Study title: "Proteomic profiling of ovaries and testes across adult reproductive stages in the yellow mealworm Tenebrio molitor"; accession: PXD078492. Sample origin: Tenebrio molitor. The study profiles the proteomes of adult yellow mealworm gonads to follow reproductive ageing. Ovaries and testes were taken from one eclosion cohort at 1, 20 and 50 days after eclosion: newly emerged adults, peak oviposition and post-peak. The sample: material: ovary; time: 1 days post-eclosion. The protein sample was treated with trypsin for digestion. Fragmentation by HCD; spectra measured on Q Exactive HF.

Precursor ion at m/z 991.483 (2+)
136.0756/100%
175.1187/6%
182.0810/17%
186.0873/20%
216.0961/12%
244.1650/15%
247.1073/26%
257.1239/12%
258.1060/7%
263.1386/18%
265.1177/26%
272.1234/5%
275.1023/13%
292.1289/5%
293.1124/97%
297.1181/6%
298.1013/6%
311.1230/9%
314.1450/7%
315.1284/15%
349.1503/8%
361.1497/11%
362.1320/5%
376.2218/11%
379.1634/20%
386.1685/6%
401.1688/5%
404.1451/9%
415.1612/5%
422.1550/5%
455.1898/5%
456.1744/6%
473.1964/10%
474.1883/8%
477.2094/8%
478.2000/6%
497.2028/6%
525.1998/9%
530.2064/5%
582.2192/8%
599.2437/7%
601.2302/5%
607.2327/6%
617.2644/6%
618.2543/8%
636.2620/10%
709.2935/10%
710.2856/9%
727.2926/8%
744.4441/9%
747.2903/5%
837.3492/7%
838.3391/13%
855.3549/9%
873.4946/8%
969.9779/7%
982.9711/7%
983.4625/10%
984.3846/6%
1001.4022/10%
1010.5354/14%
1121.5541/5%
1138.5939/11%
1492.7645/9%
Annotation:
1010.5354  y9
1138.5939  y10
744.4441  y7
982.9711  parent-NH3++
175.1187  y1
401.1688  b3
1121.5541  y10-NH3
530.2064  b4
272.1234  b2
Candidates: {"(+43.01)-DLEESNIQHEGTLANLR": "35%", "something unlisted": "65%"}
Measured neutral mass: 1980.951 Da